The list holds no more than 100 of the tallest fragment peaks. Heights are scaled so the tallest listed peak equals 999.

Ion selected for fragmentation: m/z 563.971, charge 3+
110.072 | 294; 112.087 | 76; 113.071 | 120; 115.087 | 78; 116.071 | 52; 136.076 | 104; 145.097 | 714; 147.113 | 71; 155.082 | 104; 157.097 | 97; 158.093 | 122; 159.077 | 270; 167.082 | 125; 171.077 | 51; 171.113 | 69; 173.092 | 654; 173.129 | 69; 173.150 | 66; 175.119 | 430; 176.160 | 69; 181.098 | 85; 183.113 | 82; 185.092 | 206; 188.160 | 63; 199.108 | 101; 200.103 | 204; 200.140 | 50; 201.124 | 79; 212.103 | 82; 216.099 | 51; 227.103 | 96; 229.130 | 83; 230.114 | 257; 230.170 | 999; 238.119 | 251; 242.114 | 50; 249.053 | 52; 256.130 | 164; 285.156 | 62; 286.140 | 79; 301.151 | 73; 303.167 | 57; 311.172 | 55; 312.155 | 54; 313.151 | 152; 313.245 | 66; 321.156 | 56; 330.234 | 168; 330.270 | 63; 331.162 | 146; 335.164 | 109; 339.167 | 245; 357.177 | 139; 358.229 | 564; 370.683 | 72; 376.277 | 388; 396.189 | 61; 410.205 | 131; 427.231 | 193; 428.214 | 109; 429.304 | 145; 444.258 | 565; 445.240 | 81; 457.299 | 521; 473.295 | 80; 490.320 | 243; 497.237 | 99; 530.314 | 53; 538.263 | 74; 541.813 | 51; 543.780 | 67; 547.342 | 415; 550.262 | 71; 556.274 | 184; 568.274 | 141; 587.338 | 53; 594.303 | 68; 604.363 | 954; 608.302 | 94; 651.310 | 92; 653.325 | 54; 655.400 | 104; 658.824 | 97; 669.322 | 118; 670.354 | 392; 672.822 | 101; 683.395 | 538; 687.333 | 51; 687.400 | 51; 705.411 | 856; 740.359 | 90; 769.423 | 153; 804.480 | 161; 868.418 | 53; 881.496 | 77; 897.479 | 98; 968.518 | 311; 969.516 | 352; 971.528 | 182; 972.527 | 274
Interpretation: TAGTPSATAQVTGGNK[TMT6plex]
Probability correct: 99%
Mods: a TMT 6/10/11-plex tag on K16 | Calculated monoisotopic mass: 1688.8896 Da | Intensity explained: 46% | Bonds covered: 11 of 15 | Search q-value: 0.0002 | Source protein: Tryptophan--tRNA ligase, mitochondrial (TrpRS-m, Q9VVL8) | Protein positions: 42-57 | Neutral mass: 1688.891 Da | Residues the ladder does not order: T1-A2, S6-T8, A9-Q10
Ions assigned: a2 = 145.097 | b2-H2O = 155.082 | b2 = 173.092 | b3-H2O = 212.103 | internal TGG = 216.099 | b3 = 230.114 | whole tag = 230.170 | internal GTP-H2O = 238.119 | internal GTP = 256.130 | internal TPS = 286.140 | internal TAQ = 301.151 | a4 = 303.167 | b4-H2O = 313.151 | b4 = 331.162 | internal TPSA = 357.177 | y1 = 376.277 | b5-H2O = 410.205 | b5 = 428.214 | y2-NH3 = 473.295 | y2 = 490.320 | b6-H2O = 497.237 | y3-NH3 = 530.314 | y3 = 547.342 | internal PSATAQ = 556.274 | b7-H2O = 568.274 | y4-NH3 = 587.338 | y4 = 604.363 | b8-H2O = 669.322 | b8 = 687.333 | y5-H2O = 687.400 | y5 = 705.411 | b9-H2O = 740.359 | y6 = 804.480 | b10-H2O = 868.418

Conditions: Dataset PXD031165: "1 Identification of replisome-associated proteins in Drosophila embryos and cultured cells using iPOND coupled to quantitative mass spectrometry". The sample under study is from Drosophila melanogaster. Sample conditions: extract: iPOND streptavidin pull-down of EdU-labelled nascent chromatin; multiplexed conditions: EdU pulse and thymidine chase replicates. Digested with trypsin. The peptide ions were fragmented by HCD.